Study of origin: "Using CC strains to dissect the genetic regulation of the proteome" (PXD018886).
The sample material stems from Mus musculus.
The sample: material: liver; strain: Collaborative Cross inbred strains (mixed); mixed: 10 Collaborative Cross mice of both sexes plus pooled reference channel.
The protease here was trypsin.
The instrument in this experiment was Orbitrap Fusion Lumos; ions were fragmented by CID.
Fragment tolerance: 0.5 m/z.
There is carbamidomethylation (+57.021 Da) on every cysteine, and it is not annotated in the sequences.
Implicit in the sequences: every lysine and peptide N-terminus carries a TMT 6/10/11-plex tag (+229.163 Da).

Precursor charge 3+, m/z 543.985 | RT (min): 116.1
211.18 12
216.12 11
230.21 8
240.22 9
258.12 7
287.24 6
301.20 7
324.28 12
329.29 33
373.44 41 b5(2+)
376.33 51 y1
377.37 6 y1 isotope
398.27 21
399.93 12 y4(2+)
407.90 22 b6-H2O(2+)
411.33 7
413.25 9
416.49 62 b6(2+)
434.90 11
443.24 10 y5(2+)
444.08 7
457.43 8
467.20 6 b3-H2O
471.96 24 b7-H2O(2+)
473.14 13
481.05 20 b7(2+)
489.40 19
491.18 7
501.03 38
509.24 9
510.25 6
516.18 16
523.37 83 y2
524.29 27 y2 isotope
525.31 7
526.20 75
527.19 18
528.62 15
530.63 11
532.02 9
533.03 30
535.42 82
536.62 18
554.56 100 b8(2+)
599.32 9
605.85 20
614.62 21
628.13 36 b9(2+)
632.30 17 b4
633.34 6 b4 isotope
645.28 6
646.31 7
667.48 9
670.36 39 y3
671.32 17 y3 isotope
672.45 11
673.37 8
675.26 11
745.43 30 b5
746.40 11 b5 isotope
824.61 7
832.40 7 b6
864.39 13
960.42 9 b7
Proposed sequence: SAPFISQFFK
Posterior probability: 99%
Other possibilities: none in contention
PTMs: only the fixed ones
Molecular formula: C74[13C]8H122N14[15N]2O18
Calculated mass: 1628.9332 Da
Species: Mus musculus
Observed mass: 1628.933 Da
Order not shown by the fragments: S1-F4